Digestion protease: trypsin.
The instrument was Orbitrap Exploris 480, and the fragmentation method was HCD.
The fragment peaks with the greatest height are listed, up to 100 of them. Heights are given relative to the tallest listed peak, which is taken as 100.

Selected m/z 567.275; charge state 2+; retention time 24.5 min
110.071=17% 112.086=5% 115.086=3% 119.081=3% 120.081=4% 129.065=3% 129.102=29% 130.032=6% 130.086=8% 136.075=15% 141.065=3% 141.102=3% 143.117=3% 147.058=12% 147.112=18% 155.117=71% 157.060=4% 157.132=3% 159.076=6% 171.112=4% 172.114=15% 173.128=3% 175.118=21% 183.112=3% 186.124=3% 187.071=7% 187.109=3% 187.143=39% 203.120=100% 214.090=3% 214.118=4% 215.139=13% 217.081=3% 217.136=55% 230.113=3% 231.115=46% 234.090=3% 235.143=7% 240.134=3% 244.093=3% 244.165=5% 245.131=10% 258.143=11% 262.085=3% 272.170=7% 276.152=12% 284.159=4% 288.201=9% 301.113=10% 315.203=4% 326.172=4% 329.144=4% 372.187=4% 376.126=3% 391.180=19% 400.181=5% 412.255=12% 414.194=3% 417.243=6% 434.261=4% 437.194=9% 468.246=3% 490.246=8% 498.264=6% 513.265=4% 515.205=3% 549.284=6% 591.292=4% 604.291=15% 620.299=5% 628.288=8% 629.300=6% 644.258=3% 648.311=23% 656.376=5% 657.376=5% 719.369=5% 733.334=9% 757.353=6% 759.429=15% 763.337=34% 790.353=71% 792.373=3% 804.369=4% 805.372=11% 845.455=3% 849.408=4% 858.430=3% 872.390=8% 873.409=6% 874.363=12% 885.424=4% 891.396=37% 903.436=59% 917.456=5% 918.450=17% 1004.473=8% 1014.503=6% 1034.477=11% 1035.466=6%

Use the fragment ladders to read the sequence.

A precursor at m/z 567.275 with charge 2+ means a neutral mass of 1132.535 Da.

Stepping through the y ions from the C-terminus, beginning from water plus a proton (19.018):
y1 147.112: +128.094 = K
y2 276.152: +129.040 = E
y3 391.180: +115.028 = D
y4 490.246: +99.066 = V
y5 604.291: +114.045 = N
y6 733.334: +129.043 = E
y7 790.353: +57.019 = G
y8 903.436: +113.083 = L/I
y9 1034.477: +131.041 = M
Spacing between the final y ion and MH+: 99.07 = V

Calculated mass 1132.543 Da; matched peptide VMIGENVDEK. Caveat: nothing in these steps tells L from I.

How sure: almost certain, 99%
Assigned peaks: 129.102 is y1-H2O | 130.086 is y1-NH3 | 147.112 is y1 | 203.120 is a2 | 231.115 is b2 | 258.143 is y2-H2O | 276.152 is y2 | 301.113 is GEN internal | 329.144 is NVD internal | 391.180 is y3 | 400.181 is GENV internal | 414.194 is IGEN internal | 490.246 is y4 | 604.291 is y5 | 733.334 is y6 | 790.353 is y7 | 885.424 is y8-H2O | 903.436 is y8 | 1034.477 is y9